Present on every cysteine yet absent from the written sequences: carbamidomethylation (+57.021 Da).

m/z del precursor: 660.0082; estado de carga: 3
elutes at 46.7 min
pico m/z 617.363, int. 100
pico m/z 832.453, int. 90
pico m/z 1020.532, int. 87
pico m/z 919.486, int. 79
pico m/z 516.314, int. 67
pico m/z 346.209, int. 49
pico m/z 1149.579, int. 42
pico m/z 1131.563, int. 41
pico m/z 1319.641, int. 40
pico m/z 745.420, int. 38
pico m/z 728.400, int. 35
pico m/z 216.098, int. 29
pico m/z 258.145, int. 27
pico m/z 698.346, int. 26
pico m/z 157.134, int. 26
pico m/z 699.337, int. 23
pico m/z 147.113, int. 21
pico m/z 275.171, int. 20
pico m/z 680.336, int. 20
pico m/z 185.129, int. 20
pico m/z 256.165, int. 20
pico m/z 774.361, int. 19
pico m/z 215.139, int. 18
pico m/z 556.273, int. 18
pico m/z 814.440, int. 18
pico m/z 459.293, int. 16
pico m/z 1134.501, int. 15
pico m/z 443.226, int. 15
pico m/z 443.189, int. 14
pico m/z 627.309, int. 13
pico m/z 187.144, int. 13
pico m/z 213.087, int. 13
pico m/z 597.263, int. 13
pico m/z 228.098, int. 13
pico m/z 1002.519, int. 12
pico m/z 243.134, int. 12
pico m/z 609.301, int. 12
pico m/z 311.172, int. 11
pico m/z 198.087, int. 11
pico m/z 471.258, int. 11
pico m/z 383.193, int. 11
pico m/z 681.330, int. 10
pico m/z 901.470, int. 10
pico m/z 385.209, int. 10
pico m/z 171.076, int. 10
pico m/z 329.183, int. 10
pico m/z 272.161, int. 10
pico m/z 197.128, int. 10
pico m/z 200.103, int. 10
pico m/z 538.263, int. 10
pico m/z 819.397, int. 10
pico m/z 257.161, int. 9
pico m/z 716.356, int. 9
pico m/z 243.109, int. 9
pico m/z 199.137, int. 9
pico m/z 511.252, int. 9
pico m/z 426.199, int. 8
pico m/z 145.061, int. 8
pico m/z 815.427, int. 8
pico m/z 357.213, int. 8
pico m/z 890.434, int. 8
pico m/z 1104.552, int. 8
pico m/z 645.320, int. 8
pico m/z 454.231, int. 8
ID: GSTNTIAAIETSSQTGLAQK
Confidence in the match: 0.99
Elemental formula: C81H140N24O33
Error: +0.7 ppm
Cleavages seen: 14 of 19
Residues whose order the peaks leave open: G1-S2, T3-A7
What each peak is:
| m/z | ion |
|---|---|
| 145.06 | b2 |
| 147.11 | y1 |
| 157.13 | int(IA-CO) |
| 185.13 | int(IA) |
| 187.14 | int(TI-CO) |
| 197.13 | int(TI-H2O) |
| 198.09 | int(TN-H2O) |
| 200.10 | int(AQ) |
| 215.14 | int(TI) |
| 216.10 | int(TN) |
| 228.10 | b3-H2O |
| 243.13 | int(IE) |
| 256.17 | int(IAA) |
| 257.16 | y2-H2O |
| 258.15 | y2-NH3 |
| 272.16 | int(TGL) |
| 275.17 | y2 |
| 329.18 | y3-NH3 |
| 346.21 | y3 |
| 357.21 | int(TIAA) |
| 385.21 | int(AAIE) |
| 443.19 | b5-H2O |
| 459.29 | y4 |
| 516.31 | y5 |
| 556.27 | b6-H2O |
| 617.36 | y6 |
| 627.31 | b7-H2O |
| 645.32 | b7 |
| 698.35 | b8-H2O |
| 699.34 | b8-NH3 |
| 716.36 | b8 |
| 728.40 | y7-NH3 |
| 745.42 | y7 |
| 814.44 | y8-H2O |
| 815.43 | y8-NH3 |
| 832.45 | y8 |
| 901.47 | y9-H2O |
| 919.49 | y9 |
| 1002.52 | y10-H2O |
| 1020.53 | y10 |
| 1131.56 | y11-H2O |
| 1149.58 | y11 |

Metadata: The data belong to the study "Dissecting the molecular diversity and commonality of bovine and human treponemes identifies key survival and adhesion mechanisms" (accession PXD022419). Sample details: organism: Treponema phagedenis; material: cell pellet. The proteins were cleaved with trypsin. Note that the instrument was Q Exactive.